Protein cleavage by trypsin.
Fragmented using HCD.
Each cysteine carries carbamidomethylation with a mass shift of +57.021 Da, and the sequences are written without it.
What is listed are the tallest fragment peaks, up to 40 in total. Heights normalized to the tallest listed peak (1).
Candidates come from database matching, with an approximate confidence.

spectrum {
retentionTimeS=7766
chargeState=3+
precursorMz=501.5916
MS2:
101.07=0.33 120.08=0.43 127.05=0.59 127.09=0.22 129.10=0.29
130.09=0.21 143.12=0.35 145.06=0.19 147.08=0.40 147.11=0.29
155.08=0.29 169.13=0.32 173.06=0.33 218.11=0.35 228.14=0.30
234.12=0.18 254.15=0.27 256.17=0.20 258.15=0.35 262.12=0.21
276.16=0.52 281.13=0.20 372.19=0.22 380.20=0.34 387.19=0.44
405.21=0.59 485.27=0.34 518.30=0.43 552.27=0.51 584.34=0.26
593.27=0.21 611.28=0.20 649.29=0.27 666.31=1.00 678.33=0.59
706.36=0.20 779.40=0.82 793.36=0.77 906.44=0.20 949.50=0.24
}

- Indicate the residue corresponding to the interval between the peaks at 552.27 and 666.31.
  A gap of 114.04 fits asparagine (N), residue mass 114.04.

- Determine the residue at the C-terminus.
  Lysine, symbol K.

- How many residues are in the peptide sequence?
  14 residues in total.

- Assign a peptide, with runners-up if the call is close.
  #1 GDGPVQGIINFEQ(deam)K (confidence 0.99)

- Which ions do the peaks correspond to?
  - immonium Q, 101.07
- immonium F, 120.08
- y1-H2O, 129.10
- y1-NH3, 130.09
- a2, 145.06
- y1, 147.11
- b2, 173.06
- internal-GPV, 254.15
- y2-H2O, 258.15
- y3-H2O, 387.19
- y4, 552.27
- b7-H2O, 593.27
- b7, 611.28
- y5-NH3, 649.29
- y5, 666.31
- b8-H2O, 706.36
- y6, 779.40
- y8, 949.50

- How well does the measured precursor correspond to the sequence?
  We calculate m/z 501.5877, so the error is +7.8 ppm.